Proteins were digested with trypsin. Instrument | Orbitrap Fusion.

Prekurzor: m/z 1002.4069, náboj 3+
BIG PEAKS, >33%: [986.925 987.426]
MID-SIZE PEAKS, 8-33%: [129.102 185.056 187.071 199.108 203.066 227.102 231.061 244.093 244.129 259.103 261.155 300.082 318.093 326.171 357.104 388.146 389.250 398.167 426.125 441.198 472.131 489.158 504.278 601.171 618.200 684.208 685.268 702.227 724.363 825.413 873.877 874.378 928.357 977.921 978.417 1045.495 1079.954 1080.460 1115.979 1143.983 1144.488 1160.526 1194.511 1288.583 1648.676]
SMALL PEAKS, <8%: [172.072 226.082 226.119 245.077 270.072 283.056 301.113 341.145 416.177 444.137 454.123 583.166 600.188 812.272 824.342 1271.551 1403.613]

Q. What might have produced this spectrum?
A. DDSGNETGAGEPEVDEDQN[Deamidated]GYTGYDKNK
Confidence: 0.99

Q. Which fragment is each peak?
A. 129.102 y1-18, 172.072 internal GN, 187.071 internal GE, 199.108 internal EP-28, 203.066 a2, 226.082 internal NE-18, 227.102 internal EP, 231.061 b2, 244.093 internal NE, 244.129 y2-17, 245.077 internal DE, 259.103 internal SGN, 261.155 y2, 300.082 b3-18, 301.113 internal GNE, 318.093 b3, 326.171 internal PEV, 357.104 b4-18, 388.146 internal SGNE, 389.250 y3, 441.198 internal PEVD, 472.131 b5-17, 489.158 b5, 504.278 y4, 600.188 b6-18, 601.171 b6-17, 618.200 b6, 685.268 internal PEVDED, 702.227 b7-17, 724.363 y6, 824.342 y14^2+, 825.413 y7, 873.877 y15^2+, 874.378 y15^2+ isotope, 977.921 y17-18^2+, 978.417 y17-17^2+, 986.925 y17^2+, 987.426 y17^2+ isotope, 1045.495 y9, 1079.954 y19^2+, 1080.460 y19^2+ isotope, 1143.983 y21^2+, 1144.488 y21^2+ isotope, 1160.526 y10, 1194.511 y22^2+, 1271.551 y11-17, 1288.583 y11, 1403.613 y12